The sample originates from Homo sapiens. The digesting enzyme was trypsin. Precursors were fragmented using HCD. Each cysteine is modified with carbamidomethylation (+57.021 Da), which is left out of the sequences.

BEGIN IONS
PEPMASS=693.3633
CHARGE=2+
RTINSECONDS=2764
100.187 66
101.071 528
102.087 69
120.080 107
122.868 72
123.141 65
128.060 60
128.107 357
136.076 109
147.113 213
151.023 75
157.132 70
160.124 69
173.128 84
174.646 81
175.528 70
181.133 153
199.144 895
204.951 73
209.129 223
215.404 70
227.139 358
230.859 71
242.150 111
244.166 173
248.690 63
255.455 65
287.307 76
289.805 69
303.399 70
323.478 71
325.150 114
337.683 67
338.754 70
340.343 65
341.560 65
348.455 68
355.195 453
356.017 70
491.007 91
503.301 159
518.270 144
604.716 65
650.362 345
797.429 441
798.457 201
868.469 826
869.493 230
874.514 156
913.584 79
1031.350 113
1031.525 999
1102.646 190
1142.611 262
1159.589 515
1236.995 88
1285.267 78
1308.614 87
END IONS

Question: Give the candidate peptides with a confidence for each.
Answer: [Acetyl]-ALQYAFFAERK (very high, 99%)

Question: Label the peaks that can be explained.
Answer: {"1031.525": "y8", "199.144": "a2", "868.469": "y7", "101.071": "immonium Q", "1159.589": "y9", "355.195": "b3", "797.429": "y6", "227.139": "b2", "650.362": "y5", "209.129": "b2-H2O", "147.113": "y1", "242.150": "internal LQ", "136.076": "immonium Y", "120.080": "immonium F"}

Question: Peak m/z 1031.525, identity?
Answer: m/z 1031.525 = y8; the last 8 residues (YAFFAERK), charge 1+.

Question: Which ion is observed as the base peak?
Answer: The ion observed at m/z 1031.525 is y8. It represents the last 8 residues (YAFFAERK), charge 1+.

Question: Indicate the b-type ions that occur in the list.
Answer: b2 and b3.

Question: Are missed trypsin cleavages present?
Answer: 1, located after R10.